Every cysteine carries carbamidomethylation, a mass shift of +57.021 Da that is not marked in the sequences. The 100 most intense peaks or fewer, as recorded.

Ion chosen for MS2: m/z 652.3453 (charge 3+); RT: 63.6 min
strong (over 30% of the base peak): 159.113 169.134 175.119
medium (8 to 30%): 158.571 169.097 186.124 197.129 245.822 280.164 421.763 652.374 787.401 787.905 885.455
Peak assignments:
- 169.097: b2-NH3
- 169.134: int PV-CO
- 175.119: y1
- 186.124: b2
- 197.129: int PV
- 421.763: y7²⁺
- 787.401: y14²⁺
- 787.905: y14²⁺ isotope
- 885.455: y16²⁺
Putative peptide: GKPVTVDADDDIRVALDR
Chance of being right: 60%
Not ruled out: none in contention
Neutral mass: 1954.014 Da

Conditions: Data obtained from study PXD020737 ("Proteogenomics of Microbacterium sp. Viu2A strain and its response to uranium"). Sample from Microbacterium sp. Proteins were proteolysed with trypsin. Instrument | Q Exactive HF.